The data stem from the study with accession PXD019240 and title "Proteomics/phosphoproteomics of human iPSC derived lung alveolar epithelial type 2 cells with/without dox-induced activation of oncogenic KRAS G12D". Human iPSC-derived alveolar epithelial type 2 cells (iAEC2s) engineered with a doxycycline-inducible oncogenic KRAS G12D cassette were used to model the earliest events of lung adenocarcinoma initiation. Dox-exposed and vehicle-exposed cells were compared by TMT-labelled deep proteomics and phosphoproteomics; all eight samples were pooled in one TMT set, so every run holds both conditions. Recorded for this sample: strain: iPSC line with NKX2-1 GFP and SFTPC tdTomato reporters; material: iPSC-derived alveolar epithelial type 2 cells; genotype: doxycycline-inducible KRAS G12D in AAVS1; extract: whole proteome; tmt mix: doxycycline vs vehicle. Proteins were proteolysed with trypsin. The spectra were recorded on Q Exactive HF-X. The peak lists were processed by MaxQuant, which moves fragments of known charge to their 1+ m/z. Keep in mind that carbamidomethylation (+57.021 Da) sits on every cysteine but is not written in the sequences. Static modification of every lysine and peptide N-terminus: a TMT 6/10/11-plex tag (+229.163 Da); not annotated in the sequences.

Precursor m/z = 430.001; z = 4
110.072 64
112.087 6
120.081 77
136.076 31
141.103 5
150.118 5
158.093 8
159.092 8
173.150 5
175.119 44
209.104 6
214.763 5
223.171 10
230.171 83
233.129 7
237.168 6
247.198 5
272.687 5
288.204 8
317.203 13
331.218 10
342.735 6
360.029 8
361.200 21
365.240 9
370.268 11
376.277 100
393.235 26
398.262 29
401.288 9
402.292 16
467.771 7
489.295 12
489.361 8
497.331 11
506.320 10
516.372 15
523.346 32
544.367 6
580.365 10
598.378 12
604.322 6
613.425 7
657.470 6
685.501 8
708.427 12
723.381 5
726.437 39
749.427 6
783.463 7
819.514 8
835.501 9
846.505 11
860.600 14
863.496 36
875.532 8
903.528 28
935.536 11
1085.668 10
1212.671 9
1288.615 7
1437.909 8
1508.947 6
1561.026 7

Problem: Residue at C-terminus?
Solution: K, lysine.

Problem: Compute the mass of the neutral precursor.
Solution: Neutral mass = 4 × (m/z − 1.00728) = 1715.975 Da.

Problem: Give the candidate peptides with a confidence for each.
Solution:
1. PAVTQHAPYFK, confident

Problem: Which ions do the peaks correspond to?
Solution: 110.072 immonium H, 120.081 immonium F, 136.076 immonium Y, 209.104 internal HA, 230.171 intact tag, 370.268 a2, 376.277 y1, 398.262 b2, 467.771 b7++, 497.331 b3, 506.320 y2-NH3, 523.346 y2, 580.365 b4-H2O, 598.378 b4, 708.427 b5-H2O, 726.437 b5, 783.463 y4, 835.501 a6, 863.496 b6

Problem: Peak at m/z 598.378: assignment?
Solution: At m/z 598.378 the ion is b4, which denotes the first 4 residues (PAVT), charge 1+.

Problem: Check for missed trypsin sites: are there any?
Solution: Zero missed sites.